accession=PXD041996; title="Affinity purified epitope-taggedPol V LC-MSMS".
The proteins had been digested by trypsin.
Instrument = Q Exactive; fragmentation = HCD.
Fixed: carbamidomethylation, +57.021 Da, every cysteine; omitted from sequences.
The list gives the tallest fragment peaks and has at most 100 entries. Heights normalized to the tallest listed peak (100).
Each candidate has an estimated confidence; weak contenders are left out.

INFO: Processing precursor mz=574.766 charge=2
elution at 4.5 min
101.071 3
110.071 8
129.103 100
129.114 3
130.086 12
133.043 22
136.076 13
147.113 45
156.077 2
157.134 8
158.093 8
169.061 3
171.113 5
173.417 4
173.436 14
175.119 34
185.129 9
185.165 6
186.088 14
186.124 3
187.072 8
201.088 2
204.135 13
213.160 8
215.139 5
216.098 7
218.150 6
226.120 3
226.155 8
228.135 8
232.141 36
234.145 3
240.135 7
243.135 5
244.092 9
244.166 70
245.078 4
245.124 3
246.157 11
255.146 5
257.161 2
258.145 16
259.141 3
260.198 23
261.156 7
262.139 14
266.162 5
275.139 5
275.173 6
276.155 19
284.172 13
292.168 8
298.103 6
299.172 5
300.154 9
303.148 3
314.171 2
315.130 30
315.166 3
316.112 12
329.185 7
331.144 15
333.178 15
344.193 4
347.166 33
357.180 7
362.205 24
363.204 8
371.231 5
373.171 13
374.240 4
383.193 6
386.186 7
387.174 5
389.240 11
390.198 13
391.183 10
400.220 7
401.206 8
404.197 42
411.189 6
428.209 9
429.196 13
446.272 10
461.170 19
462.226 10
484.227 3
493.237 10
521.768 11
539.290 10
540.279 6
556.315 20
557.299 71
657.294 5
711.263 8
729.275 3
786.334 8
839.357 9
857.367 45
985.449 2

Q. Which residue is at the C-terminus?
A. K (lysine).

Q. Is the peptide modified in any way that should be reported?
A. None.

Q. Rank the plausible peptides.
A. {"YKAEDEEHK": 0.99}

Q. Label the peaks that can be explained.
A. 129.103 -> y1-H2O+, 857.367 -> y7+, 147.113 -> y1+, 284.172 -> y2+, 136.076 -> imm Y, 130.086 -> y1-NH3+, 493.237 -> y8++, 839.357 -> y7-H2O+, 363.204 -> b3+, 292.168 -> b2+, 110.071 -> imm H, 786.334 -> y6+, 266.162 -> y2-H2O+, 657.294 -> y5+, 275.139 -> b2-NH3+, 484.227 -> y8-H2O++, 985.449 -> y8+

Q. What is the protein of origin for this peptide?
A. Heat shock 70 kDa protein 4 (HSP70-4, Q9LHA8), residues 531 to 539 (shared; other genes: 1).

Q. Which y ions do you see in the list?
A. y1, y2, y5, y6, y7 and y8.

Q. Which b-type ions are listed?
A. b2 and b3.

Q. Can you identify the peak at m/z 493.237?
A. The m/z 493.237 peak is y8++, meaning the last 8 residues (KAEDEEHK), charge 2+.